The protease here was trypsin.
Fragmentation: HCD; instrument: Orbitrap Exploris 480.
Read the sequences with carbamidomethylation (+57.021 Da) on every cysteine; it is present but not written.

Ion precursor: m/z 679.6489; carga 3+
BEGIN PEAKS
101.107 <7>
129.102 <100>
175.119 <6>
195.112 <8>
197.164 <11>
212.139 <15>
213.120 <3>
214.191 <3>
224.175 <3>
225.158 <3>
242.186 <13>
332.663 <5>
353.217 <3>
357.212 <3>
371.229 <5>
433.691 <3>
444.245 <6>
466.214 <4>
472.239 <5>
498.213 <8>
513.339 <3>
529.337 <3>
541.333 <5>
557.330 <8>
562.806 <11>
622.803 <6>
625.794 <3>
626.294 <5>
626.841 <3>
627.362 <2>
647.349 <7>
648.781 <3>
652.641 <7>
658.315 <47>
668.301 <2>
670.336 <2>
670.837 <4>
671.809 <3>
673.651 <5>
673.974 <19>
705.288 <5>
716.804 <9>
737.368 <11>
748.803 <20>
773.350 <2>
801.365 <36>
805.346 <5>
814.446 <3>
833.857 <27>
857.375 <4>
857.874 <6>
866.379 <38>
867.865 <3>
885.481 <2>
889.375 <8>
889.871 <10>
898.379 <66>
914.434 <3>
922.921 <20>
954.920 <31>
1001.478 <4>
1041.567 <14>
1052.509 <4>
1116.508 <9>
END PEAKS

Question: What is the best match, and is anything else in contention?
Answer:
  KIEGISNANDESDREGM(ox)R, confident, 99%

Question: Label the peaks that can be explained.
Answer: 175.12 y1, 332.66 y5 2+, 866.38 y7, 433.69 y7 2+, 498.21 y8 2+, 705.29 y12 2+, 748.80 y13 2+, 805.35 y14 2+, 833.86 y15 2+, 898.38 y16 2+, 954.92 y17 2+, 242.19 b2, 371.23 b3, 541.33 b5, 466.21 y8-CH4SO 2+, 716.80 y13-CH4SO 2+, 773.35 y14-CH4SO 2+, 889.38 y16-H2O 2+, 889.87 y16-NH3 2+, 922.92 y17-CH4SO 2+, 224.18 b2-H2O, 225.16 b2-NH3, 353.22 b3-H2O, 101.11 a1, 214.19 a2, 513.34 a5, 658.32 p-CH4SO 3+, 673.97 p-NH3 3+
Another precursor seems to contribute: IKDSLPTGSM(ox)HR (2+, m/z 679.35): 357.21 b3, 444.25 b4, 557.33 b5, 801.37 y7, 1001.48 y9, 1116.51 y10